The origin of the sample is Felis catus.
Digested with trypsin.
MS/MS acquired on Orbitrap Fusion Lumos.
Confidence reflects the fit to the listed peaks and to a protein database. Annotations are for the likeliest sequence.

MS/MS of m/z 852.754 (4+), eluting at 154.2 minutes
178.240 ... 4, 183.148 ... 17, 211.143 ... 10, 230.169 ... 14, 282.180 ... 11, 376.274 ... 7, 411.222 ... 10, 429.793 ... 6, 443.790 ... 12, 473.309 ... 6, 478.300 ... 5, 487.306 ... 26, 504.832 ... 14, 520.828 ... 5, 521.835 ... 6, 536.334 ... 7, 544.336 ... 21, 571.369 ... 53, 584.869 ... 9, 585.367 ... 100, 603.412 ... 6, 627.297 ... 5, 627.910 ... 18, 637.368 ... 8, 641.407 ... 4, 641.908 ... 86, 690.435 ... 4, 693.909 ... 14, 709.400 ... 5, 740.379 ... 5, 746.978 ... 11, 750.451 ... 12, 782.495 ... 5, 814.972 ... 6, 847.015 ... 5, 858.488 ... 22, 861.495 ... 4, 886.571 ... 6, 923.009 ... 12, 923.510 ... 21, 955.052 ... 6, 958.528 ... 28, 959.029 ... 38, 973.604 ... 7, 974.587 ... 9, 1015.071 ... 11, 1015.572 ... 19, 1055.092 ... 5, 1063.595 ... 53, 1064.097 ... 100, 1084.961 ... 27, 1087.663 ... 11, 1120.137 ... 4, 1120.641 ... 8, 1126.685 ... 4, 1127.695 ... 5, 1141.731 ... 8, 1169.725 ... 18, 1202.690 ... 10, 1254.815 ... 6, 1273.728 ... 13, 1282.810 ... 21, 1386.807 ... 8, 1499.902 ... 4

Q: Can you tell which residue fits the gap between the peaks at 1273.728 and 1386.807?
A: gap=113.079; residue=leucine or isoleucine (L/I); residue mass=113.084

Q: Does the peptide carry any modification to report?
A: Yes, it is modified: a TMT 6/10/11-plex tag on the N-terminus, a TMT 6/10/11-plex tag on K3 and a TMT 6/10/11-plex tag on K25.

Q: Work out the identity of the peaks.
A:
- 376.274: y1 +K[+229.1629]
- 603.412: y3 +AR
- 861.495: y5 +EE
- 974.587: y6 +L
- 1087.663: y7 +I
- 544.336: y7²⁺
- 1202.690: y8 +D
- 1273.728: y9 +A
- 637.368: y9²⁺
- 1386.807: y10 +L
- 693.909: y10²⁺
- 1499.902: y11 +L
- 750.451: y11²⁺
- 814.972: y12²⁺ +E
- 858.488: y13²⁺ +S
- 923.009: y14²⁺ +E
- 958.528: y15²⁺ +A
- 1015.071: y16²⁺ +L
- 1063.595: y17²⁺ +P
- 709.400: y17³⁺
- 1120.137: y18²⁺ +I
- 886.571: b4
- 443.790: b4²⁺
- 973.604: b5 +S
- 487.306: b5²⁺
- 1169.725: b7 +PV
- 585.367: b7²⁺
- 1282.810: b8 +I
- 641.908: b8²⁺
- 690.435: b9²⁺ +P
- 746.978: b10²⁺ +L
- 782.495: b11²⁺ +A
- 847.015: b12²⁺ +E
- 955.052: b14²⁺ +SE
- 478.300: b5-H2O²⁺
- 1141.731: a7
- 1254.815: a8
- 183.148: internal-IP-CO
- 211.143: internal-IP
- 282.180: internal-PLA
- 411.222: internal-PLAE
- 627.297: internal-PLAESE
- 230.169: tag ion
- 923.510: y14²⁺ iso1
- 959.029: y15²⁺ iso1
- 1015.572: y16²⁺ iso1
- 1064.097: y17²⁺ iso1
- 1120.641: y18²⁺ iso1

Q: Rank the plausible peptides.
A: [+229.1629]-GLK[+229.1629]ESPVIPLAESELLADILEEARK[+229.1629], probability 99%

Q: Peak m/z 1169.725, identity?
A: The peak at m/z 1169.725 is b7: the first 7 residues (GLKESPV), charge 1+.

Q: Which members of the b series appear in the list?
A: b4, b5, b7, b8, b9, b10, b11, b12 and b14.

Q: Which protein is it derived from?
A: Trans-1,2-dihydrobenzene-1,2-diol dehydrogenase (BAX, A0ABI7Y8B6), residues 300 to 324.